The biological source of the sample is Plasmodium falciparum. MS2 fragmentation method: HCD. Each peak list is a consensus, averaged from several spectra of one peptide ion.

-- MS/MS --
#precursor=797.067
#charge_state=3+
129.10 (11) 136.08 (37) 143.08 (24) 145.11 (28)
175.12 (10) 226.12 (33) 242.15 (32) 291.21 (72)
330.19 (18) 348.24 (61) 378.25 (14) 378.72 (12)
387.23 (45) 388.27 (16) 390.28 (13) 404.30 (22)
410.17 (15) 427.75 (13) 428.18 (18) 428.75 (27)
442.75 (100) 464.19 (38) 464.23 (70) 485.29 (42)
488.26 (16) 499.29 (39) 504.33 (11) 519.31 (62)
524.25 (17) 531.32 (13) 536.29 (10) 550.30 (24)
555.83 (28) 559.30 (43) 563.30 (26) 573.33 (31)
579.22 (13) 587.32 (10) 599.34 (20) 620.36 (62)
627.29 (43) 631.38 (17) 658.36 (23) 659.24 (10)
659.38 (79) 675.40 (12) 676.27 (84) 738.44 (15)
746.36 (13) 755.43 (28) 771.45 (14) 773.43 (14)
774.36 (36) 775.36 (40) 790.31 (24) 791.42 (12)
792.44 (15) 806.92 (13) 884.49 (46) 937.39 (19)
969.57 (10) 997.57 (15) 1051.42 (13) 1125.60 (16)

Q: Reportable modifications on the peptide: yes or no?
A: Yes. The peptide carries the following: an iTRAQ 4-plex tag on the N-terminus and carbamidomethylation on C16.

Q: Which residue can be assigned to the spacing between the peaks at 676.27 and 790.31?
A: A gap of 114.04 fits asparagine (N), residue mass 114.04.

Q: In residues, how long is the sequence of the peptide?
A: Length: 18 residues.

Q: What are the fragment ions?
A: 175.12 y1, 464.19 y3, 579.22 y4, 676.27 y5, 790.31 y6, 937.39 y7, 1051.42 y8, 531.32 b3, 659.38 b4, 330.19 b4++, 378.72 b5++, 884.49 b6, 442.75 b6++, 997.57 b7, 499.29 b7++, 555.83 b8++, 620.36 b9++, 659.24 y5-NH3, 631.38 a4, 969.57 a7, 145.11 whole tag

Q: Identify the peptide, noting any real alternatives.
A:
1. [iTRAQ4plex]-RVMQPQILEVNFNPDC[Carbamidomethyl]ER [near certain, 99%]

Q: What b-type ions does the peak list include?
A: b3, b4, b5, b6, b7, b8 and b9.